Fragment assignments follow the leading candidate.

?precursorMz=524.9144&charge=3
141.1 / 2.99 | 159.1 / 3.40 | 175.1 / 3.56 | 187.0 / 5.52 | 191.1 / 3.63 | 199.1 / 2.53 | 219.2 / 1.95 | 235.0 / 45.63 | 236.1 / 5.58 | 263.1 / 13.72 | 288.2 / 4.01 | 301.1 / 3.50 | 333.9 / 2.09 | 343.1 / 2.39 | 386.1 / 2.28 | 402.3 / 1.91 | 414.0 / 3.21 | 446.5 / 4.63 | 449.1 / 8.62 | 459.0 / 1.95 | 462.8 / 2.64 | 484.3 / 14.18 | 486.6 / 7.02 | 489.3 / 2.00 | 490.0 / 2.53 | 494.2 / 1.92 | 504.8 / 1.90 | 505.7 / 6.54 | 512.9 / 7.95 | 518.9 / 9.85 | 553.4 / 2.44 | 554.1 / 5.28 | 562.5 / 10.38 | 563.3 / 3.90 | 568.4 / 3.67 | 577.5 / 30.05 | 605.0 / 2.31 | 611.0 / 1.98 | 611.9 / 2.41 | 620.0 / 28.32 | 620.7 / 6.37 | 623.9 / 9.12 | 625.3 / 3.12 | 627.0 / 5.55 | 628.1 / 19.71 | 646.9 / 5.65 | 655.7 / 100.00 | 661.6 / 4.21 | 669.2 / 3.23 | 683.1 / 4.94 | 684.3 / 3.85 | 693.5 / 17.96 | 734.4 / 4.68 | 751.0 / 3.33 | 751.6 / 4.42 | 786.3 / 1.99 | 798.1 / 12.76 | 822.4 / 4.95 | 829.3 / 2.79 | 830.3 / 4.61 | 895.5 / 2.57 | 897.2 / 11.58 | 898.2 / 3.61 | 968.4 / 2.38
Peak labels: 175.1 is y1+; 288.2 is y2+; 554.1 is y4+; 669.2 is y5+; 798.1 is y6+; 897.2 is y7+; 505.7 is y8++; 562.5 is y9++; 620.0 is y10++; 655.7 is y11++; 263.1 is b2+; 333.9 is b3+; 235.0 is a2+; 449.1 is y7++ or b4+; 518.9 is precursor-H2O+++; 898.2 is y7+ iso1
Top candidate: DFADNLVEDHEIR (prob. 99%)
Modified residues: none; Molecular formula: C67H101N19O25; Precursor error: -0.1 ppm; Bonds covered: 10 of 12; Precursor neutral mass: 1571.721 Da; Residues the ladder does not order: D1-F2, H10-E11

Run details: Protease for the digest: trypsin. Instrument: Orbitrap Fusion Lumos; fragmentation: HCD. Fragments were measured at unit resolution, so match them within 0.5 m/z.